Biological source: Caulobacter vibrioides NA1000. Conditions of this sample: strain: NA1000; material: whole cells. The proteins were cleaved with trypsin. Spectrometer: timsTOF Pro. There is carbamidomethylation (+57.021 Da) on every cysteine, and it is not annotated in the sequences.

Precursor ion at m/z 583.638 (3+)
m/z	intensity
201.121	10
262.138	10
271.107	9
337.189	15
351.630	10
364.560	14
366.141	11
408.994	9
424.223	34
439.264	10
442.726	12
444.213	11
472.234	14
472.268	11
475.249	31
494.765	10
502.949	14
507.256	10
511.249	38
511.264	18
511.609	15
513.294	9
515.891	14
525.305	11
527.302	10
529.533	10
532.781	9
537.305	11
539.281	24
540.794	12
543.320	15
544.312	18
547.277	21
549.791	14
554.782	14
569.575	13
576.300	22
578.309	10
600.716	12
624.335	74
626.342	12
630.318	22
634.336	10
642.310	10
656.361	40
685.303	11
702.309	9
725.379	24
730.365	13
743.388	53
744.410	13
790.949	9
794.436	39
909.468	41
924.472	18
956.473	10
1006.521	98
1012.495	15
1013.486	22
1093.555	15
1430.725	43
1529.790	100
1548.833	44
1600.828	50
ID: AEDKVLSPN(+0.98)GIISYNK, 0.98
Modifications: deamidation on N9; Theoretical neutral mass: 1747.8992 Da; Intensity explained: 42%; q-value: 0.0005; Protein match: Zinc metalloprotease (CCNA_02914, A0A0H3CAA6); Position in protein: 247-262; Order taken from the database: A1-E2, D3-K4, V5-L6, Y14-K16
Interpreted peaks:
201.121	10	unknown
262.138	10	unknown
271.107	9	unknown
337.189	15	unknown
351.630	10	unknown
364.560	14	unknown
366.141	11	unknown
408.994	9	unknown
424.223	34	y3
439.264	10	unknown
442.726	12	unknown
444.213	11	b4
472.234	14	unknown
472.268	11	unknown
475.249	31	unknown
494.765	10	y9-H2O^2
502.949	14	unknown
507.256	10	unknown
511.249	38	y4
511.264	18	unknown
511.609	15	unknown
513.294	9	unknown
515.891	14	unknown
525.305	11	unknown
527.302	10	unknown
529.533	10	unknown
532.781	9	unknown
537.305	11	unknown
539.281	24	unknown
540.794	12	unknown
543.320	15	unknown
544.312	18	unknown
547.277	21	y10^2
549.791	14	unknown
554.782	14	b11-NH3^2
569.575	13	unknown
576.300	22	unknown
578.309	10	unknown
600.716	12	unknown
624.335	74	y5
626.342	12	unknown
630.318	22	unknown
634.336	10	unknown
642.310	10	unknown
656.361	40	b6
685.303	11	unknown
702.309	9	unknown
725.379	24	b7-H2O
730.365	13	unknown
743.388	53	b7
744.410	13	unknown
790.949	9	unknown
794.436	39	y7
909.468	41	y8
924.472	18	unknown
956.473	10	unknown
1006.521	98	y9
1012.495	15	b10
1013.486	22	unknown
1093.555	15	y10
1430.725	43	unknown
1529.790	100	unknown
1548.833	44	y14
1600.828	50	unknown